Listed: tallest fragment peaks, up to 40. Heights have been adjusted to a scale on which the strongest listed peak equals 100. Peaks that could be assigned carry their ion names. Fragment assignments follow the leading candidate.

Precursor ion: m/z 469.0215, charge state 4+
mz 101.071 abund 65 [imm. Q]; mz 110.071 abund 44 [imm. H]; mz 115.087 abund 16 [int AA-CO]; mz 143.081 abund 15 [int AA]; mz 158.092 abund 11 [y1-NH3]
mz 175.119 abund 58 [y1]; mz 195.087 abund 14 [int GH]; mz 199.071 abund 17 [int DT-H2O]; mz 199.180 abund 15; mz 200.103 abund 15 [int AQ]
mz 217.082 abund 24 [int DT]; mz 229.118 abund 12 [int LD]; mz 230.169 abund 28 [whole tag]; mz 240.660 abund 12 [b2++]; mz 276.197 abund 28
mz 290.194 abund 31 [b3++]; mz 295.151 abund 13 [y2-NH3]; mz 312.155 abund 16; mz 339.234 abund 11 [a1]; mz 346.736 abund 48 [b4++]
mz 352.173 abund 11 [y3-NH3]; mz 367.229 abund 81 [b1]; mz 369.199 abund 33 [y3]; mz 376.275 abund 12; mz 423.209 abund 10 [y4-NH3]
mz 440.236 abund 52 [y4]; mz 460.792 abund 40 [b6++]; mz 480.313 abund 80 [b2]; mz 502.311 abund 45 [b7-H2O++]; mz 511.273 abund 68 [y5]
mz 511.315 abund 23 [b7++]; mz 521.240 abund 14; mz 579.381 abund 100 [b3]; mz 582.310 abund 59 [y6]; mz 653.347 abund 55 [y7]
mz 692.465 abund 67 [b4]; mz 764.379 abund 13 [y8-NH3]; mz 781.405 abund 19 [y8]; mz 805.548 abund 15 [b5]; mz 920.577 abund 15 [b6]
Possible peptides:
#1 [TMT6plex]-HLVLLDTAQAAAAGHR	very strong
PTMs: a TMT 6/10/11-plex tag on the N-terminus
Theoretical neutral mass: 1872.0533 Da
Mass error: +1.9 ppm
Intensity explained: 93%
Protein match: Lysosomal alpha-mannosidase (MAN2B1, O00754)
Measured neutral mass: 1872.057 Da

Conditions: The sample was obtained from Homo sapiens. The study asks what the histone methyltransferase KMT9 does in lung cancer cells. A549 lung adenocarcinoma cells were transfected with control siRNA or siRNA against KMT9alpha (4 replicates each), and proteomes were compared by TMT multiplexing alongside RNA-Seq and functional assays. Sample conditions: strain: A549; material: cells; time: 3 days after transfection; medium: DMEM with 10% fetal calf serum; mixed conditions: siControl and siKMT9alpha knock-down, 4 replicates each. The digesting enzyme was trypsin. Fragmentation was carried out by HCD, with Q Exactive as the instrument.